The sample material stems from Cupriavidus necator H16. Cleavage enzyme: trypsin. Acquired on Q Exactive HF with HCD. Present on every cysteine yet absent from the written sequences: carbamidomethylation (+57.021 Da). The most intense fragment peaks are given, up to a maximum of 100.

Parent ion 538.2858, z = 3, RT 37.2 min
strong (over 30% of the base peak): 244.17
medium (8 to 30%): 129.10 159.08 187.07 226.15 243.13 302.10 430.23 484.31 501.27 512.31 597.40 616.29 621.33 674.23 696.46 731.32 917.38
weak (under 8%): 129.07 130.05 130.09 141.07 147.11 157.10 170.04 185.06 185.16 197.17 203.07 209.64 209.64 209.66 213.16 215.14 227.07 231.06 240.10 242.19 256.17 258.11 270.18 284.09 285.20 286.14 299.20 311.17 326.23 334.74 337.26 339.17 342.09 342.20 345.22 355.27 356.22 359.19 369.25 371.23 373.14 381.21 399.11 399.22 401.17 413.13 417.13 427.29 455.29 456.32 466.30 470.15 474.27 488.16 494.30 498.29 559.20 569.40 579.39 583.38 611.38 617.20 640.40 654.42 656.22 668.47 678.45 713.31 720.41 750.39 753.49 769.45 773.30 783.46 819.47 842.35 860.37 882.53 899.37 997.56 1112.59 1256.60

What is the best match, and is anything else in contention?
IKLELVGEDDAADPK
Posterior probability: 99%

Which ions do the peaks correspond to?
| m/z | ion |
|---|---|
| 129.10 | y1-H2O |
| 130.09 | y1-NH3 |
| 147.11 | y1 |
| 157.10 | internal VG |
| 159.08 | internal GE-CO |
| 185.16 | internal LV-CO |
| 187.07 | internal GE |
| 203.07 | internal DD-CO |
| 213.16 | internal LV |
| 215.14 | internal LE-CO |
| 226.15 | y2-H2O |
| 231.06 | internal DD |
| 242.19 | b2 |
| 243.13 | internal LE |
| 244.17 | y2 |
| 258.11 | internal DAA |
| 270.18 | internal LVG |
| 284.09 | internal GED-H2O |
| 286.14 | internal VGE |
| 299.20 | b5²⁺ |
| 302.10 | internal GED |
| 337.26 | b3-H2O |
| 342.20 | internal ELV |
| 355.27 | b3 |
| 356.22 | internal LEL |
| 359.19 | y3 |
| 371.23 | internal KLE |
| 373.14 | internal DDAA |
| 399.22 | internal ELVG |
| 401.17 | internal VGED |
| 417.13 | internal GEDD |
| 430.23 | y4 |
| 455.29 | internal LELV |
| 456.32 | a4 |
| 466.30 | b4-H2O |
| 484.31 | b4 |
| 501.27 | y5 |
| 569.40 | a5 |
| 579.39 | b5-H2O |
| 597.40 | b5 |
| 616.29 | y6 |
| 668.47 | a6 |
| 678.45 | b6-H2O |
| 696.46 | b6 |
| 713.31 | y7-H2O |
| 731.32 | y7 |
| 750.39 | y14²⁺ |
| 753.49 | b7 |
| 842.35 | y8-H2O |
| 860.37 | y8 |
| 882.53 | b8 |
| 899.37 | y9-H2O |
| 917.38 | y9 |
| 997.56 | b9 |
| 1112.59 | b10 |